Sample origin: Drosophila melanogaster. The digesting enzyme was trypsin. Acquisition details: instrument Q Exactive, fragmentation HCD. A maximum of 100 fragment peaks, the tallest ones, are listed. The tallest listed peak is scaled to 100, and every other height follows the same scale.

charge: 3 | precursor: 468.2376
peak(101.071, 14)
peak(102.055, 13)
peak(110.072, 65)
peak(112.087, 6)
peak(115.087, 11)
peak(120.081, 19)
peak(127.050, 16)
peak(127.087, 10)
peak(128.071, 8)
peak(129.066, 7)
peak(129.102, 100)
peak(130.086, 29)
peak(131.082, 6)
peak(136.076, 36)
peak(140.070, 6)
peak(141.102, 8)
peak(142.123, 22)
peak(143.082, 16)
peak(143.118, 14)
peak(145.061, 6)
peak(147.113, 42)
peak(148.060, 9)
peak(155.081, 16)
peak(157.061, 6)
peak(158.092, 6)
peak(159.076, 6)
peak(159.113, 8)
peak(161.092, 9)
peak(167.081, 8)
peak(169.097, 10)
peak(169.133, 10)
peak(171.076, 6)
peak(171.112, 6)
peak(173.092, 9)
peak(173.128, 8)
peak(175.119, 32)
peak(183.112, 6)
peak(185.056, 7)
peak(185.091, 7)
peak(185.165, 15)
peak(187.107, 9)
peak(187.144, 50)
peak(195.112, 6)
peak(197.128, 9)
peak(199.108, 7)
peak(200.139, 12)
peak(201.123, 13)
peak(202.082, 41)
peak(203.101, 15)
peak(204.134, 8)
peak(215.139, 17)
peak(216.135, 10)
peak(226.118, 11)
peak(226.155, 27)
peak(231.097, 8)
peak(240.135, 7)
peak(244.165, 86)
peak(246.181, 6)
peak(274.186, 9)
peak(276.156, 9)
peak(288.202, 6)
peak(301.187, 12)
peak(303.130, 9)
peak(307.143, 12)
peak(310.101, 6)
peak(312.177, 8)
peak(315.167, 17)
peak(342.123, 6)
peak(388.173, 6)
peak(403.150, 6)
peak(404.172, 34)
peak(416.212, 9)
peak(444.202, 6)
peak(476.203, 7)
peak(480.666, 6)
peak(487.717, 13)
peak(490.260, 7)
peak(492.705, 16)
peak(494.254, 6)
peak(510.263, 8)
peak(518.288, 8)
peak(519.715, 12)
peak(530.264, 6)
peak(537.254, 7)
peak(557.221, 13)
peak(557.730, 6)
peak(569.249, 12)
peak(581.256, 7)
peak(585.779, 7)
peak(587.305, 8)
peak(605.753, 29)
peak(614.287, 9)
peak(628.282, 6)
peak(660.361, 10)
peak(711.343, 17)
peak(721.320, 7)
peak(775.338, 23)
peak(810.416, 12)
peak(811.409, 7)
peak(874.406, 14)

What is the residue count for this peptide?
The peptide has 13 residues.

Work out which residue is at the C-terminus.
Glutamate (E).

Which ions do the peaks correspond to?
imm E at 102.055, imm H at 110.072, y1+ at 148.060, y3-H2O++ at 173.092, a2+ at 187.144, b2-H2O+ at 197.128, b2+ at 215.139, y2+ at 276.156, y7++ at 388.173, b4+ at 416.212, y5+ at 581.256, y11-H2O++ at 585.779, y7-CH4SO+ at 711.343, y7+ at 775.338, y8+ at 874.406

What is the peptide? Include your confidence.
1) ITSNLVGHM(+15.99)ASKE [very strong]